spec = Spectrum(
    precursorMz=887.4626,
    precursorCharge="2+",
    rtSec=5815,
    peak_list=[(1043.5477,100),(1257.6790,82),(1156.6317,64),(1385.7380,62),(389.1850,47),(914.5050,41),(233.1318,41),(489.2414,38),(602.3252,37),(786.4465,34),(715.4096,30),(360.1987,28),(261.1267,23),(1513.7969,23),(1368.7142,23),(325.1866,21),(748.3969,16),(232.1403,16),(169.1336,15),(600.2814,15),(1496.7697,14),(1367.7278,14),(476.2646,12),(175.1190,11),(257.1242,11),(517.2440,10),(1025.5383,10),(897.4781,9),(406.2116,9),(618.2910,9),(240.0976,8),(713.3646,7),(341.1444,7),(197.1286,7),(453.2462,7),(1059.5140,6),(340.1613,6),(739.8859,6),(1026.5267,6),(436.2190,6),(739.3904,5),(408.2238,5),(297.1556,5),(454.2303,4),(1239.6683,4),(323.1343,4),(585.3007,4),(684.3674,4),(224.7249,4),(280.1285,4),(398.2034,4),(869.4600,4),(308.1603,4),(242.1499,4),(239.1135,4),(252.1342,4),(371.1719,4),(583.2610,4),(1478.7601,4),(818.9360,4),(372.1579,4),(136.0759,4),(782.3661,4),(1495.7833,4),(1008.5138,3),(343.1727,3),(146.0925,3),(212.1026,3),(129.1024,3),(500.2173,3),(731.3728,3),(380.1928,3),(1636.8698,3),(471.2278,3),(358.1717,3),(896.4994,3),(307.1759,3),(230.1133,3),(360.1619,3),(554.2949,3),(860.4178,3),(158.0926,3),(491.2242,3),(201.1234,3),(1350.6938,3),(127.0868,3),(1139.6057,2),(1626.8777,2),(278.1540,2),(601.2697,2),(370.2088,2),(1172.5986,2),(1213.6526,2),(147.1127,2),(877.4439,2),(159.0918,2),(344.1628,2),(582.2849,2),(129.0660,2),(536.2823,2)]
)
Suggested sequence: no confident match
Observed mass: 1772.911 Da

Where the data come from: The protease used was trypsin. Setup: Q Exactive HF, HCD.